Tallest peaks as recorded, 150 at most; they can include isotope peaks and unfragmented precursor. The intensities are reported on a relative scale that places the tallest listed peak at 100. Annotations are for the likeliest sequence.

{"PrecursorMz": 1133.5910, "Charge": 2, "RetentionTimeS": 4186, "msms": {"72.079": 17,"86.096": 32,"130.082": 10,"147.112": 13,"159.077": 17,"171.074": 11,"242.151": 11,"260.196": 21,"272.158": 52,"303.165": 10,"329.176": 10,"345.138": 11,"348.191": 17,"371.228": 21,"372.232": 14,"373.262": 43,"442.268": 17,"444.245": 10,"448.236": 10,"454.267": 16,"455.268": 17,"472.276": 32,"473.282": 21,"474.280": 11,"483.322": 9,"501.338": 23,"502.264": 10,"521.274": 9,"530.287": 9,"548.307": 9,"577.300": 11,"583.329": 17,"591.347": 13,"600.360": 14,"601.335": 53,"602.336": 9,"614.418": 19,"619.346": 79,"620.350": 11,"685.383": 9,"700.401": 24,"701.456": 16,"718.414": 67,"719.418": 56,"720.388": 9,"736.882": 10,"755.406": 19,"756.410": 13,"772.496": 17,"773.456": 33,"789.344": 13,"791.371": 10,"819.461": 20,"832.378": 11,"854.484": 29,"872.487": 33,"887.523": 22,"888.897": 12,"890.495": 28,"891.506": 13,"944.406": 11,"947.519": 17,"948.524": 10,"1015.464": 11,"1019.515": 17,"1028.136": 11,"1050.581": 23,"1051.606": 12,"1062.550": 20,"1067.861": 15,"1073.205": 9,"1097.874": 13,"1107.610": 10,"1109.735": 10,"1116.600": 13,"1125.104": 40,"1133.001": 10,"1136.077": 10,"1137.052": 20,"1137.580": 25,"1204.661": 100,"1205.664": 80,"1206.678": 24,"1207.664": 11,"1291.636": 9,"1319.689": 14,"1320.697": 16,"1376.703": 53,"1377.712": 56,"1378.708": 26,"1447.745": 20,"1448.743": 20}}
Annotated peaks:
ion	m/z
y1	147.112
y2	260.196
y4	501.338
y5	614.418
y6	701.456
y7	772.496
y8	887.523
y9	1050.581
y10	1107.610
y11	1204.661
y12	1319.689
y13	1376.703
y14	1447.745
b2	159.077
b3	272.158
b4	371.228
b5	472.276
b6	619.346
b7	718.414
b8	819.461
b9	890.495
b10	947.519
b11	1062.550
b5-H2O	454.267
b6-H2O	601.335
b7-H2O	700.401
b9-H2O	872.487
a6	591.347
precursor-NH3++	1125.104
internal-LQ	242.151
internal-TAGD	345.138
internal-VTF	348.191
internal-SLQI	442.268
imm(V)	72.079
imm(L/I)	86.096
b5 iso1	473.282
b6-H2O iso1	602.336
b6 iso1	620.350
b7 iso1	719.418
b10 iso1	948.524
y11 iso1	1205.664
y12 iso1	1320.697
y13 iso1	1377.712
y13 iso2	1378.708
y14 iso1	1448.743
Proposed sequence: SALVTFVTAGDPGYDASLQILK (confident)
Modified residues: none
Formula: C103H164N24O33
Precursor error: -9.6 ppm
Intensity explained: 67%
Backbone bonds with an ion: 19 of 21
Taxon: Pseudomonas taiwanensis

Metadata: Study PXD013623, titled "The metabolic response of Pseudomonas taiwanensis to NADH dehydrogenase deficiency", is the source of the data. The sample was prepared from Pseudomonas taiwanensis. Proteolysis was carried out with trypsin. Spectra from 6550 iFunnel Q-TOF LC/MS.